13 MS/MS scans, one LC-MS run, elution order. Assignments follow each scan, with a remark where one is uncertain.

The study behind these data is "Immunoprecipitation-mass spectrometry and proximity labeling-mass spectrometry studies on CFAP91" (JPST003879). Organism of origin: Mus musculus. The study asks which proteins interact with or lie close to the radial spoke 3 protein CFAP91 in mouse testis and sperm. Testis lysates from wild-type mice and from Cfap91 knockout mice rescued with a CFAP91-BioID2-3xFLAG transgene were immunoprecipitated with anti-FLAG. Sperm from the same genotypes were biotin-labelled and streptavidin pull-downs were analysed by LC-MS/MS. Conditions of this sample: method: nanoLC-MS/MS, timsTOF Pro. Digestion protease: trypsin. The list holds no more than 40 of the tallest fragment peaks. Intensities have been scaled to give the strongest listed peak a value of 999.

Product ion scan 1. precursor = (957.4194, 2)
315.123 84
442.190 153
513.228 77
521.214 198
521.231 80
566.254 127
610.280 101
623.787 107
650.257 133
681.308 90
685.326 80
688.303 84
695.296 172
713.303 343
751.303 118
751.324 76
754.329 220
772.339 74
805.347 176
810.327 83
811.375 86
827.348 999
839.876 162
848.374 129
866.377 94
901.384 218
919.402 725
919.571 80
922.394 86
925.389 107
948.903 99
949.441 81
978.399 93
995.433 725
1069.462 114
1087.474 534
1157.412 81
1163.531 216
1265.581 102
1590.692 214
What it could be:
#1 AGE(+57.02)APTENPAPATEQSSAE 15%
#2 (+57.02)-AGEAPTENPAPATEQSSAE 15%
#3 something unlisted 70%
The peaks do not settle the modification site.
Precursor neutral mass: 1912.824 Da
Peak identities (top candidate): y5 521.214 | y6 650.257 | y7 751.303 | y9 919.402 | y11 1087.474 | b3 315.123 | b7 713.303 | b8 827.348 | b10 995.433 | b12 1163.531 | y9-H2O 901.384 | y11-H2O 1069.462 | b6-H2O 566.254 | b7-H2O 695.296 | b8-NH3 810.327 | b10-NH3 978.399 | b16-H2O 1590.692 | precursor-NH3++ 948.903 | internal PTEN 442.190 | internal PTENPA 610.280

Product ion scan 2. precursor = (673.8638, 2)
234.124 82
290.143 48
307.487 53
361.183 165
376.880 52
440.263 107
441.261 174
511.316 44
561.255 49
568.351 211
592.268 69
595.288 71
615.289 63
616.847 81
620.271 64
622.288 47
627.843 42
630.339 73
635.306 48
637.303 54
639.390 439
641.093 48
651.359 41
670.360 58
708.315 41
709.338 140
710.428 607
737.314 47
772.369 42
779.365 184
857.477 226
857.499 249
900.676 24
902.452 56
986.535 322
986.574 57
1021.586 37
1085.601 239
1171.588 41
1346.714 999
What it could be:
#1 (+57.02)-GFVEFAAKPPAR 75%
#2 something unlisted 25%
Precursor neutral mass: 1345.713 Da
Peak identities: y4 440.263 | y5 568.351 | y6 639.390 | y7 710.428 | y8 857.499 | y9 986.535 | y10 1085.601 | y11++ 616.847 | b3 361.183 | b5 637.303 | b7 779.365 | a2 234.124 | precursor 1346.714

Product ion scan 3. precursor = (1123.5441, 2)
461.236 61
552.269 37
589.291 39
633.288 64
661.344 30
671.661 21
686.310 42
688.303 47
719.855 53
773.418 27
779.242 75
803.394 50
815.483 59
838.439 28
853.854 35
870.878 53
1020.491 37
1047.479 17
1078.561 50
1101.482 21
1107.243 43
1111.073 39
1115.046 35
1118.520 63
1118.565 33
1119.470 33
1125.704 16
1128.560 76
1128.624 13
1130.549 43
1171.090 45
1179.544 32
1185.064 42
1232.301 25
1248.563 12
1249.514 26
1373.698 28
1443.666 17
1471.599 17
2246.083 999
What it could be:
#1 (+57.02)-SGASTATAVTDVPSGNLAGAGEAGK 35%
#2 something unlisted 65%
Precursor neutral mass: 2245.074 Da
Peak identities: y5 461.236 | y7 589.291 | y9 773.418 | y13 1128.560 | b7 633.288 | b9 803.394 | b12 1118.520 | b8-H2O 686.310 | precursor-NH3++ 1115.046 | precursor 2246.083

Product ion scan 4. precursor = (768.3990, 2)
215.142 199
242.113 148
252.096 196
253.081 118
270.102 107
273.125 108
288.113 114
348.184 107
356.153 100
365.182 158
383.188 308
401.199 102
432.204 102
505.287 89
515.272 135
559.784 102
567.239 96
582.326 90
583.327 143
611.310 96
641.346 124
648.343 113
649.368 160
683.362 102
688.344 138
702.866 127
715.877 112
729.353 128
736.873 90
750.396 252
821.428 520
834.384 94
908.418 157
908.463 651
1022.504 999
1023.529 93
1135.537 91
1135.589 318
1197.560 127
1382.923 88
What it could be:
#1 (+57.02)-ETLLNSATTSLNSK 65%
#2 E(+57.02)TLLNSATTSLNSK 5%
#3 something unlisted 30%
The peaks do not settle the modification site.
Precursor neutral mass: 1534.783 Da
Peak identities (top candidate): y3 348.184 | y7 750.396 | y8 821.428 | y9 908.463 | y10 1022.504 | y11 1135.589 | b2 288.113 | b3 401.199 | y11-NH3++ 559.784 | b2-H2O 270.102 | b3-H2O 383.188

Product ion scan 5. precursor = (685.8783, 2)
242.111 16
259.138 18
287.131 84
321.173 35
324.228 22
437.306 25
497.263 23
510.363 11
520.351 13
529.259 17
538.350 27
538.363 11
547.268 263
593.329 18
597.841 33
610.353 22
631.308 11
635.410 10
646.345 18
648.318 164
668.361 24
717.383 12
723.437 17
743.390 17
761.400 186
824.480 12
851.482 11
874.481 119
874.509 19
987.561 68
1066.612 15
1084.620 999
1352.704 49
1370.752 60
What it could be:
#1 (+57.02)-TQPLLLTPESSK 65%
#2 something unlisted 35%
Precursor neutral mass: 1369.742 Da
Peak identities: y3 321.173 | y5 547.268 | y6 648.318 | y7 761.400 | y8 874.481 | y9 987.561 | y10 1084.620 | b2 287.131 | b4 497.263 | b5 610.353 | b6 723.437 | b7 824.480 | y5-H2O 529.259 | y7-H2O 743.390 | y10-H2O 1066.612 | y11-H2O++ 597.841 | b5-NH3 593.329 | a2 259.138 | internal PLL 324.228 | internal PLLL 437.306 | internal PLLLTP 635.410

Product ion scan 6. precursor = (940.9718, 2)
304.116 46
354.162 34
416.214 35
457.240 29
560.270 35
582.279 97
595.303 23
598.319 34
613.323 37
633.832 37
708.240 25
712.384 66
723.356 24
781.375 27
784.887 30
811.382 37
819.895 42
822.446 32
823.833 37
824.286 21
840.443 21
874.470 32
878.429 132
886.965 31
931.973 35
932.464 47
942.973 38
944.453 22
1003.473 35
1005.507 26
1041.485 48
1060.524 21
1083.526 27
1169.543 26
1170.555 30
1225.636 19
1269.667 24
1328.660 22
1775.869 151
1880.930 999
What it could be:
#1 ELQELVQYPVEHPD(+57.02)K 60%
#2 ELQELVQYPVEH(+57.02)PDK 10%
#3 something unlisted 30%
The peaks do not settle the modification site.
Precursor neutral mass: 1879.929 Da
Peak identities (top candidate): y3 416.214 | y6 781.375 | y7 878.429 | y8 1041.485 | y9 1169.543 | y13++ 819.895 | b5 613.323 | b6 712.384 | b7 840.443 | b11 1328.660 | y13-NH3++ 811.382 | b3-NH3 354.162 | b5-H2O 595.303 | b7-H2O 822.446 | b9-NH3 1083.526 | precursor-H2O++ 931.973 | precursor-NH3++ 932.464 | precursor 1880.930 | y9 M+1 1170.555

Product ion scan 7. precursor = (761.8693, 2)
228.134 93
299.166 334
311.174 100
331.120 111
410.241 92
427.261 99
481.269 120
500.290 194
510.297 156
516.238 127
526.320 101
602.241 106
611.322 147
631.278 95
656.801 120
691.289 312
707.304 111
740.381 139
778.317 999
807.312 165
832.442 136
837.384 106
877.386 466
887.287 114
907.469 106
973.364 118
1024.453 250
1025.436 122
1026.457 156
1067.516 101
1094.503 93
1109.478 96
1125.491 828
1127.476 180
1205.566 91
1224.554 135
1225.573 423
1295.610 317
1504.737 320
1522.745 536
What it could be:
#1 (+57.02)-GLAVTFVSDENDAK 65%
#2 something unlisted 35%
Precursor neutral mass: 1521.724 Da
Peak identities: y6 691.289 | y7 778.317 | y8 877.386 | y9 1024.453 | y10 1125.491 | y11 1224.554 | y12 1295.610 | b2 228.134 | b3 299.166 | b8 832.442 | b5-H2O 481.269

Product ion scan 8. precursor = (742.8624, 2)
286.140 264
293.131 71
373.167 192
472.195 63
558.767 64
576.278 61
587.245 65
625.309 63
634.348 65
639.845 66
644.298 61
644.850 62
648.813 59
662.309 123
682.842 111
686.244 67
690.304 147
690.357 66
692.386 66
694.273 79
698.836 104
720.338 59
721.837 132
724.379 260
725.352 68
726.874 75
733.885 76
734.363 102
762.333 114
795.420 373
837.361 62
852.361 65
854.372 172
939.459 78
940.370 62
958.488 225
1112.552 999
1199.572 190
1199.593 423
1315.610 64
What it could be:
#1 (+57.02)-LDSPGYAAETYLK 35%
#2 something unlisted 65%
Precursor neutral mass: 1483.710 Da
Peak identities: y6 724.379 | y7 795.420 | y8 958.488 | y10 1112.552 | y11 1199.593 | b2 286.140 | b3 373.167 | b6 690.304 | y12-H2O++ 648.813 | a6 662.309 | precursor-NH3++ 734.363

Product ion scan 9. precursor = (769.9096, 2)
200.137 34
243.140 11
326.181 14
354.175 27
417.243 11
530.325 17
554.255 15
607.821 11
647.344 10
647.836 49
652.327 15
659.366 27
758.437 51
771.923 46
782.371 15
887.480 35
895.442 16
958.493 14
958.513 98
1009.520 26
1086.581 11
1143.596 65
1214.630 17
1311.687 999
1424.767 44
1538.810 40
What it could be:
#1 (+57.02)-GLPAGQAEVEIIER 90%
Backbone bonds with an ion: 11 of 13
From protein: Cilia- and flagella-associated protein 91 (Cfap91, Q8BRC6)
Species: Mus musculus
Precursor neutral mass: 1537.805 Da
Peak identities: y3 417.243 | y4 530.325 | y5 659.366 | y6 758.437 | y7 887.480 | y8 958.513 | y9 1086.581 | y10 1143.596 | y11 1214.630 | y11++ 607.821 | y12 1311.687 | y13 1424.767 | y12-H2O++ 647.344 | y12-NH3++ 647.836 | a2 200.137 | precursor 1538.810 | internal PAGQ 354.175 | internal PAGQAE 554.255

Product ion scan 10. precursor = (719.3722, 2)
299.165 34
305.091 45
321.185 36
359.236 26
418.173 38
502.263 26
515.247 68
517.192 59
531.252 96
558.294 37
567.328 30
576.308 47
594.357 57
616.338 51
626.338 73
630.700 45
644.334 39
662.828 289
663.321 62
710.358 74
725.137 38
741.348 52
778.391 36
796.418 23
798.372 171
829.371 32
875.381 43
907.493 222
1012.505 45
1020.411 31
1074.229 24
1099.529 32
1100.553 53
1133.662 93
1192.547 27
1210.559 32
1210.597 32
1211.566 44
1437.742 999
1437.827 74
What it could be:
#1 (+57.02)-SC(+57.02)LLLQFTDKR 25%
#2 something unlisted 75%
Precursor neutral mass: 1436.730 Da
Peak identities: y7 907.493 | y9 1133.662 | y9++ 567.328 | b2 305.091 | b3 418.173 | b4 531.252 | b5 644.334 | y4-NH3 502.263 | b5-H2O 626.338 | precursor-H2O++ 710.358 | precursor 1437.742

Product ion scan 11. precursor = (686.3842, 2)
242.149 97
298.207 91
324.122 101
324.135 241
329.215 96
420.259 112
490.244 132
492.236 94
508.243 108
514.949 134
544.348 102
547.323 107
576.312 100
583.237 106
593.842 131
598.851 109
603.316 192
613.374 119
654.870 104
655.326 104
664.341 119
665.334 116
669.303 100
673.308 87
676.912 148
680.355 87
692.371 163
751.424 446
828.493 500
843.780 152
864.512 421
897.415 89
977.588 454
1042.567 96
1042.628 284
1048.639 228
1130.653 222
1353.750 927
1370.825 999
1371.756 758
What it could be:
#1 EH(+57.02)ALLAYTLGVK 20%
#2 (+57.02)-EHALLAYTLGVK 15%
#3 E(+57.02)HALLAYTLGVK 5%
#4 something unlisted 60%
The peaks do not settle the modification site.
Precursor neutral mass: 1370.754 Da
Peak identities (top candidate): y7 751.424 | y8 864.512 | y9 977.588 | y10 1048.639 | b2 324.135 | b4 508.243 | b6 692.371 | b4-H2O 490.244 | b5-H2O 603.316 | precursor 1371.756 | internal ALL 298.207

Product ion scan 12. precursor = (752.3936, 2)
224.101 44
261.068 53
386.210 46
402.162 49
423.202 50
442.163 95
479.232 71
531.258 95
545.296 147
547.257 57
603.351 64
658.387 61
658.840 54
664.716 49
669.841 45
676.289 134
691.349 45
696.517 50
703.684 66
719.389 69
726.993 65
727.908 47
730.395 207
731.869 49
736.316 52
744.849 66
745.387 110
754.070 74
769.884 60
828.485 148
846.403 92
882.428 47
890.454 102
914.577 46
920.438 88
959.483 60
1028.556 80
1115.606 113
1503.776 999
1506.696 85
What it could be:
#1 PSGFSEAAVLQEIR 85%
#2 something unlisted 15%
Backbone bonds with an ion: 5 of 13
From protein: Immunity related GTPase cinema (Irgc, D3Z720)
Species: Mus musculus
Precursor neutral mass: 1502.773 Da
Peak identities: y4 545.296 | y5 658.387 | y7 828.485 | y9 1028.556 | y10 1115.606 | b7 676.289 | b9 846.403 | b10 959.483 | b3-H2O 224.101 | precursor 1503.776

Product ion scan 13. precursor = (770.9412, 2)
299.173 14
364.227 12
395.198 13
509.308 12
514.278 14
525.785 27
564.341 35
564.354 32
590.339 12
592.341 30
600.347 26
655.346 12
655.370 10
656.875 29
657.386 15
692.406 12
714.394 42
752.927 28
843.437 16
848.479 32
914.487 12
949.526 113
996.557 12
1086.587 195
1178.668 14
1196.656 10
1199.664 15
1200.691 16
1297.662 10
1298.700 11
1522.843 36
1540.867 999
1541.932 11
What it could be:
#1 LDLLHGSLFLSTPK 99%
Backbone bonds with an ion: 8 of 13
From protein: L-lactate dehydrogenase C chain (Ldhc, P00342)
Species: Mus musculus
Precursor neutral mass: 1539.868 Da
Peak identities: y6 692.406 | y9 949.526 | y10 1086.587 | y11 1199.664 | y11++ 600.347 | y12++ 656.875 | y13++ 714.394 | b5 592.341 | b9 996.557 | b11 1196.656 | b11-H2O 1178.668 | precursor 1540.867 | internal LHGS 395.198